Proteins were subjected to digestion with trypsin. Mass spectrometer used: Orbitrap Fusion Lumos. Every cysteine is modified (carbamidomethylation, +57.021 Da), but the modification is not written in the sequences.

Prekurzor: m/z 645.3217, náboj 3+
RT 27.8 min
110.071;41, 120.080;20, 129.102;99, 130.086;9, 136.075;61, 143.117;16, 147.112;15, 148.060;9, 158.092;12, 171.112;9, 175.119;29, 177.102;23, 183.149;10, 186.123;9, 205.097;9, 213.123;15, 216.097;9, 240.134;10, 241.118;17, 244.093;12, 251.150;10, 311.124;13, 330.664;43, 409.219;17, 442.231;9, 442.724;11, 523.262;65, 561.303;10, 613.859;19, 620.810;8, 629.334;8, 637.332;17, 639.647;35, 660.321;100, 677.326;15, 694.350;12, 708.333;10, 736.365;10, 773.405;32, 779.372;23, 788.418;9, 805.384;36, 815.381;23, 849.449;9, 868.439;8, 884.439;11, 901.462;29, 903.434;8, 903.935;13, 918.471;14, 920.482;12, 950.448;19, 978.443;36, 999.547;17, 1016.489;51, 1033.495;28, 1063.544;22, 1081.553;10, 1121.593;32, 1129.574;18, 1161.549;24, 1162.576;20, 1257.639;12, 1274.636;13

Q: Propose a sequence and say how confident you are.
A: KGFTNEQIDQIHNAYR (very high)

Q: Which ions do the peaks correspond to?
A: immonium H (110.071) | immonium F (120.080) | immonium Y (136.075) | y1-NH3 (158.092) | y1 (175.119) | int GF-CO (177.102) | b2 (186.123) | int GF (205.097) | int TN (216.097) | int NE (244.093) | int IH (251.150) | y5++ (330.664) | y3 (409.219) | y7-NH3++ (442.724) | y4 (523.262) | y10-NH3++ (620.810) | parent-NH3+++ (639.647) | y5 (660.321) | b6 (677.326) | y6 (773.405) | b7 (805.384) | y7-NH3 (884.439) | y7 (901.462) | y15++ (903.434) | y15++ 13C (903.935) | b8 (918.471) | y8 (1016.489) | b9 (1033.495) | y9 (1129.574) | b10 (1161.549) | y10 (1257.639) | b11 (1274.636)

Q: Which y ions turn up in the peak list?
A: y1, y3, y4, y5, y6, y7, y8, y9, y10 and y15.

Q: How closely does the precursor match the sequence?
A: The error is -0.5 ppm relative to the theoretical m/z of 645.3220.

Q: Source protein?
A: Acyl-[acyl-carrier-protein]--UDP-N-acetylglucosamine O-acyltransferase (CUB97_00085, A0A2M8M6J6), residues 200 to 215; it is shared, with other genes numbering 5.